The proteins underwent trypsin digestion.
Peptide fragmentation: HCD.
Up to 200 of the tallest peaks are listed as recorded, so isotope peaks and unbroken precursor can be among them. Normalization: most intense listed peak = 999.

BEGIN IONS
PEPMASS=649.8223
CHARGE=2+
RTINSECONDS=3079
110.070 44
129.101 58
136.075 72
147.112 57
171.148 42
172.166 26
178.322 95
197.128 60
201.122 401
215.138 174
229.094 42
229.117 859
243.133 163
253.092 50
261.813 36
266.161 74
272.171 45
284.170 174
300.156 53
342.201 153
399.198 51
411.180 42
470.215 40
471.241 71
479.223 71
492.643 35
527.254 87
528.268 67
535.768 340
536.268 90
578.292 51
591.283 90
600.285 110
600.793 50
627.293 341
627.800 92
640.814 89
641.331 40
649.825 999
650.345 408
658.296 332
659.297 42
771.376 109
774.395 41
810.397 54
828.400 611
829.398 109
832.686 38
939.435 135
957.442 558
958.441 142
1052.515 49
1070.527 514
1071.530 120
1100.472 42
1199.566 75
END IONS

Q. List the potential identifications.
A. VEIEGIMQDHK
Chance of being right: 0.99

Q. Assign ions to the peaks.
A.
immonium H 110.070
y1-H2O 129.101
y1 147.112
a2 201.122
int(EI-CO) 215.138
b2 229.117
int(EI) 243.133
int(DH) 253.092
y2-H2O 266.161
y2 284.170
int(IEG) 300.156
b3 342.201
y3 399.198
y8-H2O 2+ 470.215
b4 471.241
y8 2+ 479.223
y4 527.254
b5 528.268
y9 2+ 535.768
y9 2+ M+1 536.268
y10-H2O 2+ 591.283
y10 2+ 600.285
y10 2+ M+1 600.793
p-H2O 2+ 640.814
p 2+ 649.825
y5 658.296
y5 M+1 659.297
y6 771.376
y7-H2O 810.397
y7 828.400
y7 M+1 829.398
y8-H2O 939.435
y8 957.442
y8 M+1 958.441
y9-H2O 1052.515
y9 1070.527
y9 M+1 1071.530
y10 1199.566

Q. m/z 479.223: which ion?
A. Peak m/z 479.223 -> y8 2+: the last 8 residues (EGIMQDHK), charge 2+.

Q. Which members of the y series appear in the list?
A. y1, y2, y3, y4, y5, y6, y7, y8, y9 and y10.

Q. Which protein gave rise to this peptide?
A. Tyrosine--tRNA ligase (Rt10032_c04g2023, A0A511KDI4, Rhodotorula toruloides), residues 514 to 524 (shared; other genes: 2).

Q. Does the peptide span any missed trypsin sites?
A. Count: 0.